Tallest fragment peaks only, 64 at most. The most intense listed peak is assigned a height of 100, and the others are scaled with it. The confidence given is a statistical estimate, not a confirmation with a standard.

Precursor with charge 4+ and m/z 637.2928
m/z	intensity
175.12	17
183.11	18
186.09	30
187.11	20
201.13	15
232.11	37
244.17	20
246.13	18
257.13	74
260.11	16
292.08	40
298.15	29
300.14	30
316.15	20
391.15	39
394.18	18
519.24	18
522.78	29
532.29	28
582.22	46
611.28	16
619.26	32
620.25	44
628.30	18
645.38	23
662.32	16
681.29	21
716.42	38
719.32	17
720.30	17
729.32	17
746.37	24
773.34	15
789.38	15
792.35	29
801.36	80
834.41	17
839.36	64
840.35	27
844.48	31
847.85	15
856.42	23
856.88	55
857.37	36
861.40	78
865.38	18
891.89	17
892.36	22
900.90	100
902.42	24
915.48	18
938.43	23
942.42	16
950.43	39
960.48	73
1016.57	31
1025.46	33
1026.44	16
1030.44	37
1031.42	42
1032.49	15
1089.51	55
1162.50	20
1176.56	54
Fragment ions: y1 = 175.12, b3 = 257.13, y4 = 582.22, y5 = 681.29, y13-H2O++ = 720.30, y13++ = 729.32, y15-H2O++ = 792.35, y15++ = 801.36, y7 = 839.36, y16-NH3++ = 856.88, y16++ = 865.38, y17-H2O++ = 891.89, y17++ = 900.90, y8 = 938.43, y18++ = 950.43, y9 = 1025.46, y19++ = 1030.44, b11 = 1089.51, y10 = 1162.50
Proposed sequence: AGQVMC[Carbamidomethyl]VAQGSGHTHSVGTVC[Carbamidomethyl]C[Carbamidomethyl]SR - 99%
Formula: C99H164N36O35S4 | Calculated mass: 2545.1043 Da | Error: +14.8 ppm | Matched intensity: 38% | Protein match: Transducin beta-like protein 3 (TBL3, Q12788) | Measured neutral mass: 2545.142 Da

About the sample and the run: Organism of origin: Homo sapiens. Recorded for this sample: strain: HK-2; material: cells. The proteins had been digested by trypsin. The peptide ions were fragmented by HCD; the mass spectrometer was Q Exactive.